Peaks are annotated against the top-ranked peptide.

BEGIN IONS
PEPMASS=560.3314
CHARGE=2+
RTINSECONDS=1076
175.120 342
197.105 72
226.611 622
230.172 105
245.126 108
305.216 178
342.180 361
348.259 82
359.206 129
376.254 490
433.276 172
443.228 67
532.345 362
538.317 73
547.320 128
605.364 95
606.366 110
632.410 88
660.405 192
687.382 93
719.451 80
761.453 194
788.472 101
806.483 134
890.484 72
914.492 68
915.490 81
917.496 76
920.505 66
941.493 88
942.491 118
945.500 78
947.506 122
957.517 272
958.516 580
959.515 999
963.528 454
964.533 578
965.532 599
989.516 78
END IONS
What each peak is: 342.180 is y3-NH3, 175.120 is y1, 761.453 is b5, 660.405 is b4, 305.216 is tag ion, 433.276 is b1, 359.206 is y3, 547.320 is b3, 245.126 is y2-NH3, 687.382 is y7, 632.410 is a4, 443.228 is y4-NH3
Possible peptides:
1. (+304.21)-QGGLTPSR (0.98)
Chemical formula: C41[13C]7H83N13[15N]2O15
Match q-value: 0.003
Protein: Neuron navigator 1 (Nav1, Q8CH77)
Protein positions: 709-716
Taxon: Mus musculus
Neutral mass: 1118.648 Da
Residues the ladder does not order: P6-S7

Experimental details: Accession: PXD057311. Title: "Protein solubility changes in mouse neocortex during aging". Sample species: Mus musculus. The study examines how protein solubility changes in mouse neocortex during aging, profiling the insoluble proteome (insolubilome) as a readout of proteostasis. Neocortex tissue fractions from mice of different ages were labelled with 18-plex TMT, pooled and fractionated, so every run contains all conditions. Sample conditions: run type: fraction series; material: neocortex; fraction: basic pH fraction 54. The protease here was trypsin. Instrument = Orbitrap Exploris 480; fragmentation = HCD.